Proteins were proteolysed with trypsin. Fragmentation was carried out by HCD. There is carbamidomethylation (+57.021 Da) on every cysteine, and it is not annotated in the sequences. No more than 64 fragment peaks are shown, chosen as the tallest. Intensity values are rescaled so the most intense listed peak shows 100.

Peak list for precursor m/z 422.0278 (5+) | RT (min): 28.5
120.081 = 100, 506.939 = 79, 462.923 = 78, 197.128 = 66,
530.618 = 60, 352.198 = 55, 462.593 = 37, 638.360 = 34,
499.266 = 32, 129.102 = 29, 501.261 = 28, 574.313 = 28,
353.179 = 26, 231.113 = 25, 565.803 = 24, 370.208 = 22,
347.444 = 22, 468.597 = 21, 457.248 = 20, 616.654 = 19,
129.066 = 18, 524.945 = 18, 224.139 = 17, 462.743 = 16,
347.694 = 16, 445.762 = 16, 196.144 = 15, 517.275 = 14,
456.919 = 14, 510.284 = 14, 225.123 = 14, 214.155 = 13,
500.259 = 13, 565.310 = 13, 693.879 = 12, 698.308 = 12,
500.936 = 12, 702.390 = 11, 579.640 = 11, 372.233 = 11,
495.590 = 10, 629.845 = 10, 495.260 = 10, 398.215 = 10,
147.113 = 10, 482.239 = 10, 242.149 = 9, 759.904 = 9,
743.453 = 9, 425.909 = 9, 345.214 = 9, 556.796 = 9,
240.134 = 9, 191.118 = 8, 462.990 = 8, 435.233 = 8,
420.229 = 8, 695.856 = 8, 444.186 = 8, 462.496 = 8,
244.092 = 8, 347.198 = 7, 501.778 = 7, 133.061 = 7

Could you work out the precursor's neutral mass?
Subtract 1.00728 from the m/z and multiply the result by 5: 2105.103 Da.

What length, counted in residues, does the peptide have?
Length: 17 residues.

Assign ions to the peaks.
120.081 = Imm-F | 129.102 = y1-H2O | 147.113 = y1 | 214.155 = a2 | 224.139 = b2-H2O | 225.123 = b2-NH3 | 242.149 = b2 | 244.092 = internal-DQ | 345.214 = y3 | 352.198 = b3-H2O | 353.179 = b3-NH3 | 370.208 = b3 | 372.233 = y6²⁺ | 425.909 = y10³⁺ | 445.762 = y7²⁺ | 468.597 = y11³⁺ | 499.266 = b4-H2O | 506.939 = y12³⁺ | 510.284 = y8²⁺ | 517.275 = b4 | 530.618 = y13³⁺ | 565.310 = y9-H2O²⁺ | 565.803 = y9-NH3²⁺ | 574.313 = y9²⁺ | 579.640 = y14³⁺ | 629.845 = y10-NH3²⁺ | 638.360 = y10²⁺ | 693.879 = y11-NH3²⁺ | 702.390 = y11²⁺ | 743.453 = y6 | 759.904 = y12²⁺

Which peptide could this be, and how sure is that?
QIQFADQKQEFNKRPTK
Conf.: very high

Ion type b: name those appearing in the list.
b2, b3 and b4.

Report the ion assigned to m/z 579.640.
m/z 579.640: y14³⁺, the last 14 residues (FADQKQEFNKRPTK), charge 3+.